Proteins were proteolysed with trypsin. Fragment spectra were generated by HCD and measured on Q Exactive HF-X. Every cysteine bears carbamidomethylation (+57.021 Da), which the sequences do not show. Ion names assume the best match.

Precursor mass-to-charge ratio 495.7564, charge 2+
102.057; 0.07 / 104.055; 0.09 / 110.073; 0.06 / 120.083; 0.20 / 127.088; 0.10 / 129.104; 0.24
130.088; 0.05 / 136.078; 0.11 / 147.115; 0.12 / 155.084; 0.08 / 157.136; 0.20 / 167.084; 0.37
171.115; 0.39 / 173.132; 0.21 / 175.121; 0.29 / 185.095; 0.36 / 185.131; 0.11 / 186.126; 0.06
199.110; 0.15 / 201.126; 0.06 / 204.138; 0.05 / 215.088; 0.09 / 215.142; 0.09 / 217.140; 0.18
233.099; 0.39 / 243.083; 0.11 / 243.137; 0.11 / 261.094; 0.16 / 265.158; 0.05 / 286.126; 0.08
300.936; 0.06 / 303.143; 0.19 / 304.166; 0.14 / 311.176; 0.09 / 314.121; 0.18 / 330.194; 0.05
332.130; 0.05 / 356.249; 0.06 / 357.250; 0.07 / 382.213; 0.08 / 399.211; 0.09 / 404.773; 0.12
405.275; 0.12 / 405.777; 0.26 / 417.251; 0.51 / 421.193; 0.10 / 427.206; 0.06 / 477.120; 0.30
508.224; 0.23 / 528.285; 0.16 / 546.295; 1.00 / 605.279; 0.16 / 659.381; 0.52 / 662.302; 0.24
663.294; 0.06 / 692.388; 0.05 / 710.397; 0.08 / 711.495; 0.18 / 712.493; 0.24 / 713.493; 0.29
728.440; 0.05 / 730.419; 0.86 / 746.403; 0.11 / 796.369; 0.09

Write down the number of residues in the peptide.
Number of residues: 8.

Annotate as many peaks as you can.
175.121: y(1) +R
304.166: y(2) +E
417.251: y(3) +L
546.295: y(4) +E
659.381: y(5) +L
330.194: y(5)^2
730.419: y(6) +A
261.094: b(2) +EM
332.130: b(3) +A
528.285: y(4)-H2O
243.083: b(2)-H2O
314.121: b(3)-H2O
427.206: b(4)-H2O
102.057: a(1)
233.099: a(2)
157.136: int AL-CO
185.131: int AL
215.142: int LE-CO
243.137: int LE
104.055: immonium M

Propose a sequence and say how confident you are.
{"EMALELER": "99%"}

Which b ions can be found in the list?
b2 and b3.